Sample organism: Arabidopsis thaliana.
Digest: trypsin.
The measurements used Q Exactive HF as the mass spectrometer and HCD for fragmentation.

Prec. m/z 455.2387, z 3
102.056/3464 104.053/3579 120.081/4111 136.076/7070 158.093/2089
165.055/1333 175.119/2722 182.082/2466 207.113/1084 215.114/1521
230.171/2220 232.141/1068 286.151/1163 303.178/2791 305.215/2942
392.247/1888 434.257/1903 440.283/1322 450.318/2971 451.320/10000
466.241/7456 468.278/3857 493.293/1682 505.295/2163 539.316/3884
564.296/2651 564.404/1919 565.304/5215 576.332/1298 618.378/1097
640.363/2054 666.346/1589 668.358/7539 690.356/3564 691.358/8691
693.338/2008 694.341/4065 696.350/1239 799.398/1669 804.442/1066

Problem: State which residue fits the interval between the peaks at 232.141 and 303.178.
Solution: It works out to 71.037, which fits alanine (A) (residue mass 71.037).

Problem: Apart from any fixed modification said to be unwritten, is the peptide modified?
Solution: Yes, namely a TMTpro tag on the N-terminus.

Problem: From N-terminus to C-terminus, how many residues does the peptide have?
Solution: 9 residues long.

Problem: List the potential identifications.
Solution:
1. (tmtpro)-YAEMVYAGR | confident

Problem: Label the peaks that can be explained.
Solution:
y1 175.119
y2 232.141
y3 303.178
y4 466.241
y5 565.304
y6 696.350
b1 468.278
b2 539.316
b3 668.358
b4 799.398
y1-NH3 158.093
y2-NH3 215.114
y3-NH3 286.151
a1 440.283
a3 640.363
E immonium 102.056
M immonium 104.053
Y immonium 136.076
intact tag 305.215

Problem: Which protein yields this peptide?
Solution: Argininosuccinate synthase, chloroplastic (At4g24830, Q9SZX3), residues 402 to 410; number of other genes with the same peptide: 1.

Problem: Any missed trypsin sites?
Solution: No.